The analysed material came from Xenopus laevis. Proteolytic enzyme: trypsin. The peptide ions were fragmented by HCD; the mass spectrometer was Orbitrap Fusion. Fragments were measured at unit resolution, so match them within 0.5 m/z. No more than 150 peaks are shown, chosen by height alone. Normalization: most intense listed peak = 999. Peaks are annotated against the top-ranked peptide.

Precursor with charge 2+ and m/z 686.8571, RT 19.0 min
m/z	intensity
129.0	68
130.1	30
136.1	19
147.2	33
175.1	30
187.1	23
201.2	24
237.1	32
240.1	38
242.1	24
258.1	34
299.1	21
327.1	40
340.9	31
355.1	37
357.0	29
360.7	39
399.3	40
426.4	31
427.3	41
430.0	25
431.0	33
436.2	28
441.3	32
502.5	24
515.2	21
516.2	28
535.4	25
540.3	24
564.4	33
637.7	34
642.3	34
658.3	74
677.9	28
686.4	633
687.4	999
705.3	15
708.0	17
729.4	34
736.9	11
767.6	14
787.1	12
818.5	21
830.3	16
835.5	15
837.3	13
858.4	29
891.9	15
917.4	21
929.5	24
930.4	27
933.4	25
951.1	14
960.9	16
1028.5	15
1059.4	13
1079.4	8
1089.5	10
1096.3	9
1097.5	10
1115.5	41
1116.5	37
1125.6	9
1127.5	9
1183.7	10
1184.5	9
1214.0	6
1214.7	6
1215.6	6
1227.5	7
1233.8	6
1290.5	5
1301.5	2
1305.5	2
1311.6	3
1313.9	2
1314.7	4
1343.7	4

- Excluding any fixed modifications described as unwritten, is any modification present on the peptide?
  Negative.

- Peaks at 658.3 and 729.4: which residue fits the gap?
  A gap of 71.1 fits alanine (A), residue mass 71.0.

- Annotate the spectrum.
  [(147.2, "y1+ +K"), (658.3, "y6+"), (729.4, "y7+ +A"), (858.4, "y8+ +E"), (929.5, "y9+ +A"), (1115.5, "y11+ +GE"), (1214.7, "y12+ +V"), (1301.5, "y13+ +S"), (258.1, "b3+ +ASV"), (515.2, "b6+ +GEA"), (129.0, "y1-H2O+"), (1097.5, "y11-H2O+"), (240.1, "b3-H2O+"), (677.9, "precursor-H2O++")]

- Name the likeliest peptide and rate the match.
  ASVGEAEAGLNVQK 99%

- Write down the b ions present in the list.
  b3 and b6.

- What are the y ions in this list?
  y1, y6, y7, y8, y9, y11, y12 and y13.